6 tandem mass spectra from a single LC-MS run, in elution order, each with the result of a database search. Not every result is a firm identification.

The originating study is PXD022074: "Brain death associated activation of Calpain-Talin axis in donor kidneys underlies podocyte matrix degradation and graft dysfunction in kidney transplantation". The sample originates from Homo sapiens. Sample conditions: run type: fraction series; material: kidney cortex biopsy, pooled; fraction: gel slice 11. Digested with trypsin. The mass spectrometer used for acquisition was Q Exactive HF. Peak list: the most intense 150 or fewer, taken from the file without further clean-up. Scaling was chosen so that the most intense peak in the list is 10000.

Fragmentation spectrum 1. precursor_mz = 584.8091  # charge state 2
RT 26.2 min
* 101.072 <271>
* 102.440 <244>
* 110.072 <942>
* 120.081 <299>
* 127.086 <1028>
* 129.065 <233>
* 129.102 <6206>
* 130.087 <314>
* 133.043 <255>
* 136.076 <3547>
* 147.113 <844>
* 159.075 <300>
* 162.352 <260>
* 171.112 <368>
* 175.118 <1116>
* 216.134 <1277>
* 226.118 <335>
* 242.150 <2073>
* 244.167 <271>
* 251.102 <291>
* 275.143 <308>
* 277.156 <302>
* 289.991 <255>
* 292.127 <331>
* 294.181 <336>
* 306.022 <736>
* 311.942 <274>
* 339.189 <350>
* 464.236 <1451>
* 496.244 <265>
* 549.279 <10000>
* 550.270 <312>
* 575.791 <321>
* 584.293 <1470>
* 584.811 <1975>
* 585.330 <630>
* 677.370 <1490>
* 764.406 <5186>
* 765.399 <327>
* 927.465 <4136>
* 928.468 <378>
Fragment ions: 175.12: y1; 549.28: y5; 275.14: y5++; 677.37: y6; 339.19: y6++; 764.41: y7; 927.47: y8; 464.24: y8++; 129.07: b2; 242.15: b3; 101.07: a2; 584.81: precursor++; 171.11: internal GI; 216.13: internal SK; 251.10: internal YS; 277.16: internal IY; 136.08: Y immonium; 928.47: y8 M+1
Peptide matches: {"AGIYSKPGGYR": "99%"}
Explained intensity: 68%; Observed mass: 1167.604 Da

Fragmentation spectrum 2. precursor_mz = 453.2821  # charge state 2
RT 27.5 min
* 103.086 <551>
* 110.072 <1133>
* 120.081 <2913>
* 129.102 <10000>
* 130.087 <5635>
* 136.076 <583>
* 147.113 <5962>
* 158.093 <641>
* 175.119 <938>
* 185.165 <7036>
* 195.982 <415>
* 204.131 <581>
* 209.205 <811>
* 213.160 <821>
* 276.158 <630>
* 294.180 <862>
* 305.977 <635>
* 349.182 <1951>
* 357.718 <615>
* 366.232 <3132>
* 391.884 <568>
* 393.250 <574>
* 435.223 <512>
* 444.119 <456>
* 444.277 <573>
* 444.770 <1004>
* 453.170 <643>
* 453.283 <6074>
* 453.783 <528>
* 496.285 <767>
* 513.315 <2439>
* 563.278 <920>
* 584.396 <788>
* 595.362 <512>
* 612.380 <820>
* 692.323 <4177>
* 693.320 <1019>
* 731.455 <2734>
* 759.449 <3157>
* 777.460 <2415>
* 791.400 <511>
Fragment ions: 147.11: y1; 294.18: y2; 393.25: y3; 777.46: y6; 513.32: b4; 612.38: b5; 759.45: b6; 129.10: y1-H2O; 130.09: y1-NH3; 496.29: b4-NH3; 595.36: b5-NH3; 731.46: a6; 444.28: precursor-H2O++; 444.77: precursor-NH3++; 453.28: precursor++; 120.08: F immonium; 453.78: precursor++ M+1
Peptide matches: {"KLRDVFK": "95%"}
Explained intensity: 61%; Observed mass: 904.550 Da

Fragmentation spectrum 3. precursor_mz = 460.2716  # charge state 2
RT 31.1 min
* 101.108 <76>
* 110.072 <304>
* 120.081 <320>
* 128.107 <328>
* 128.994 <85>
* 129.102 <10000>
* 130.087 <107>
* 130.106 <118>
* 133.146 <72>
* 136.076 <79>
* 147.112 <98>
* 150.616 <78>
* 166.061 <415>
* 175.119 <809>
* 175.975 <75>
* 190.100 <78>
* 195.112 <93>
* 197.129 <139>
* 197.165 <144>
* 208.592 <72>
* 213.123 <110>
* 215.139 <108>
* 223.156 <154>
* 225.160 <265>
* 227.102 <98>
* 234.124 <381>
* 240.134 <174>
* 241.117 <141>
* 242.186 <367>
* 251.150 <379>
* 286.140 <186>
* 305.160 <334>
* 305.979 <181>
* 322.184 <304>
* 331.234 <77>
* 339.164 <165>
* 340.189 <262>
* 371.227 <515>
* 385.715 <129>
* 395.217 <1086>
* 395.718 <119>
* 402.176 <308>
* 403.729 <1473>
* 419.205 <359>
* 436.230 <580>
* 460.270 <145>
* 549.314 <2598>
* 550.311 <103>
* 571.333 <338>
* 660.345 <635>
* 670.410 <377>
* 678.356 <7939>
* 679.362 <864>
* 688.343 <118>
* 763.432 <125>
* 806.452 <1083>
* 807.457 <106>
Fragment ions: 175.12: y1; 322.18: y2; 436.23: y3; 549.31: y4; 678.36: y5; 806.45: y6; 403.73: y6++; 242.19: b2; 371.23: b3; 305.16: y2-NH3; 419.21: y3-NH3; 660.35: y5-H2O; 395.22: y6-NH3++; 225.16: b2-NH3; 460.27: precursor++; 101.11: K immonium; 120.08: F immonium; 395.72: y6-NH3++ M+1; 679.36: y5 M+1; 807.46: y6 M+1
Peptide matches: {"LKEINFR": "99%"}
Explained intensity: 55%; Observed mass: 918.529 Da

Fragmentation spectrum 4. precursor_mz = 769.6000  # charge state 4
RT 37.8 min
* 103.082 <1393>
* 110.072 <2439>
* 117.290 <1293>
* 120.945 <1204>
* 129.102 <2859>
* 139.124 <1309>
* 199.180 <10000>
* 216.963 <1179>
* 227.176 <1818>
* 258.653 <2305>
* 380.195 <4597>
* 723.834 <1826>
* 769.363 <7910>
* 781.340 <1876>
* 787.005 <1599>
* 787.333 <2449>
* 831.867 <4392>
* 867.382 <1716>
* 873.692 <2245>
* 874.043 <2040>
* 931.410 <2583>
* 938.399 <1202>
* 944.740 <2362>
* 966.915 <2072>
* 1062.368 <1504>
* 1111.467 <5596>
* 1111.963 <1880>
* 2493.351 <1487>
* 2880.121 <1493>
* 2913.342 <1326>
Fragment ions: 258.65: y4++; 380.20: y7++; 723.83: y14++; 781.34: y15++; 831.87: y16++; 867.38: y17++; 931.41: y19++; 966.92: y20++; 1111.47: y22++; 787.01: y23+++; 873.69: y25+++; 227.18: b2; 199.18: a2; 110.07: H immonium; 787.33: y23+++ M+1; 1111.96: y22++ M+1
Peptide matches: {"LLETPYHC(+57.02)EAGAATDAEATEADGADGRQR": "90%"}
Explained intensity: 63%; Observed mass: 3074.371 Da

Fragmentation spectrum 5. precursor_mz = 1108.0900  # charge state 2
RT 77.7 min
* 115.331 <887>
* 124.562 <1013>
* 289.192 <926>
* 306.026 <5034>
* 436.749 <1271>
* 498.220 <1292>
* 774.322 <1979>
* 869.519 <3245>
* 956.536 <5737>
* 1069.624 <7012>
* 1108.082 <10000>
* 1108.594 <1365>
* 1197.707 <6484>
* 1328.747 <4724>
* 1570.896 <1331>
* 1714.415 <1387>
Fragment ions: 869.52: y7; 956.54: y8; 1069.62: y9; 1197.71: y10; 1328.75: y11; 1570.90: y13; 774.32: b7; 498.22: b5-H2O; 1108.08: precursor++
Peptide matches: {"DGETLEELMKLSPEELLLR": "90%"}
Explained intensity: 78%; Observed mass: 2214.165 Da

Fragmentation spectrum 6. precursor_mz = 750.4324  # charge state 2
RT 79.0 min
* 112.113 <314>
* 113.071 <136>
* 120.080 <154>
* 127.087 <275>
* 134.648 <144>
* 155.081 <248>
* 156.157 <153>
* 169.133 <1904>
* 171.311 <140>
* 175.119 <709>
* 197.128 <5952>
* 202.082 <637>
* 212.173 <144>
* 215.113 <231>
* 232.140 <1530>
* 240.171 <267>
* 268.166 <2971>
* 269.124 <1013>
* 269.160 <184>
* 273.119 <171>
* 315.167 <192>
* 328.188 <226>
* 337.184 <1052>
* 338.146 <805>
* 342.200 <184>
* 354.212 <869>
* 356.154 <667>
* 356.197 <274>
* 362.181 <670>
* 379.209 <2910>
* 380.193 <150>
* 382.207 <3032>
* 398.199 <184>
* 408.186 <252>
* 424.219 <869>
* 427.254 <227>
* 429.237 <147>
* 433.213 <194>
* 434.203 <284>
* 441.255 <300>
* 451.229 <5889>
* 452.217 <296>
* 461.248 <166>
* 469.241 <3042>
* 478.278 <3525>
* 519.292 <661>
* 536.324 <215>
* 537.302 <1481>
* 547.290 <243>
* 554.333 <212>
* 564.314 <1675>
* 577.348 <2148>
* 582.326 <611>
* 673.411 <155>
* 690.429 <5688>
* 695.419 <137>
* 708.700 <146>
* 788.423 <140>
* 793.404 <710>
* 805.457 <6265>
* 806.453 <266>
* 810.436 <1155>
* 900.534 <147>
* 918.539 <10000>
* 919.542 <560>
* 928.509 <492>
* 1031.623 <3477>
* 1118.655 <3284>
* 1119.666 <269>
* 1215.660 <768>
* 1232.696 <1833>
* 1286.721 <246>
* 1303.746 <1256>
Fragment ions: 918.54: y8; 1232.70: y11; 1303.75: y12; 197.13: b2; 268.17: b3; 582.33: b6; 1215.66: y11-NH3; 1286.72: y12-NH3; 564.31: b6-H2O; 169.13: a2; 240.17: a3; 554.33: a6; 315.17: internal ADK; 919.54: y8 M+1
Peptide matches: {"VPAADKAPYLQKAK": "60%", "another sequence or form": "40%"}
Observed mass: 1498.850 Da